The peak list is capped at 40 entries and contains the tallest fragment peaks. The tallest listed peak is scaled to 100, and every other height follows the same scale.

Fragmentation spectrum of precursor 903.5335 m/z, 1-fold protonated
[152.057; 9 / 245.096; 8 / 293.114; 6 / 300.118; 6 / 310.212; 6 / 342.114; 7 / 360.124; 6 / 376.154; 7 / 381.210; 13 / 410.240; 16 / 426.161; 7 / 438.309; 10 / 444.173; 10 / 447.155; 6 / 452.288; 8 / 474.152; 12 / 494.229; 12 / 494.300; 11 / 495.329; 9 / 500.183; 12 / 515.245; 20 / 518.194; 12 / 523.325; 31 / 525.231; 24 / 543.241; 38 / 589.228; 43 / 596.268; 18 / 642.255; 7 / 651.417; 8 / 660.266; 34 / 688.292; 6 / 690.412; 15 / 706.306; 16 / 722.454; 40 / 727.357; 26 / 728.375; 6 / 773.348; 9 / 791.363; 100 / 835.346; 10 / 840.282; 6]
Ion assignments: y3 +KAY 381.210; y4 +I 494.300; y6 +PV 690.412; b5 410.240; b6 +I 523.325; b7 +K 651.417; b8 +A 722.454; a6 495.329; PVI internal 310.212; PVIK internal 438.309
Ranked matches:
  AAAPVIKAY [very strong]
PTMs: none
Molecular formula: C43H70N10O11
Monoisotopic mass: 902.5226 Da
Mass error: +4.1 ppm
Explained intensity: 25%
Bond coverage: 5 of 8
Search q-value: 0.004
Source protein: ATP-dependent (S)-NAD(P)H-hydrate dehydratase (NAXD, Q8IW45)
Position in protein: 111-119
Order taken from the database: P4-V5

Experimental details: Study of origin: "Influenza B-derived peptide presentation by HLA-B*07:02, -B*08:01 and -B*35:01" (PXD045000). Sample from Homo sapiens. The sample: strain: C1R.B*35:01; material: B-lymphoblastoid cells; genotype: transfected with HLA-B*35:01; treatment: uninfected; extract: HLA class I peptides immunopurified with W6/32 antibody; fraction: pool 3. Protease digestion: not performed. The instrument was Q Exactive.